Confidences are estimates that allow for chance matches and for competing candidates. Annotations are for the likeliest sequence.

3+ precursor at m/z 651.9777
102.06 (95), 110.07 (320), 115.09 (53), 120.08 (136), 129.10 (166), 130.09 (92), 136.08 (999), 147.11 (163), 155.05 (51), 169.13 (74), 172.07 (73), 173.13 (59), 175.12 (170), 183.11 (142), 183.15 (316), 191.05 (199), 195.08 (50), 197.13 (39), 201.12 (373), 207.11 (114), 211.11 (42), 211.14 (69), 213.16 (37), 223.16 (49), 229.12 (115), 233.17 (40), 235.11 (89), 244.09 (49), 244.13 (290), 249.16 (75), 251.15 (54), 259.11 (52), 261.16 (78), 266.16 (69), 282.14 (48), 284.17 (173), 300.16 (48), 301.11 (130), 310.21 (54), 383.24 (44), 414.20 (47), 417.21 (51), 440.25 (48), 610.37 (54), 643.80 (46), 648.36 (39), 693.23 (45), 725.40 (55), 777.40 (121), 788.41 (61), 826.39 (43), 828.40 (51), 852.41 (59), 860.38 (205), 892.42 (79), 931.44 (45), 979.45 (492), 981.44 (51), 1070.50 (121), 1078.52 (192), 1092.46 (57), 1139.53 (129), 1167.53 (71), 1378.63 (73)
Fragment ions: 136.08 = immonium Y, 979.45 = y_8, 201.12 = a_2, 1078.52 = y_9, 175.12 = y_1, 301.11 = int(GNE), 777.40 = y_6, 229.12 = b_2, 102.06 = a_1, 892.42 = y_7, 1378.63 = y_12, 282.14 = b_3-H2O, 300.16 = b_3, 414.20 = int(LGNE), 211.11 = b_2-H2O, 648.36 = y_5
Ranked matches:
#1 EVAYLGNEVSDEECLKR [0.99]
Elemental formula: C82H132N22O31S
Calculated mass: 1952.9150 Da
Mass error: -1.9 ppm
Share of listed intensity explained: 41%
Backbone bonds with an ion: 9 of 16
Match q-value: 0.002
From protein: N-acylneuraminate cytidylyltransferase (CMAS, Q8NFW8)
Protein positions: 367-383
Protein's organism: Homo sapiens
Neutral mass: 1952.911 Da
Residues the ladder does not order: E1-V2, Y4-L5, G6-E8, E13-K16

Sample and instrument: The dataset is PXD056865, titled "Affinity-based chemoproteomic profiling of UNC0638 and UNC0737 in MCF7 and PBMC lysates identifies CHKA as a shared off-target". The biological source of the sample is Homo sapiens. Experimental condition: strain: MCF7; material: whole cell lysate; extract: affinity pull-down on immobilised UNC0965 (biotinylated UNC0638). enzyme=trypsin. Spectrometer: Q Exactive. The peak lists were processed by MaxQuant, which moves fragments of known charge to their 1+ m/z.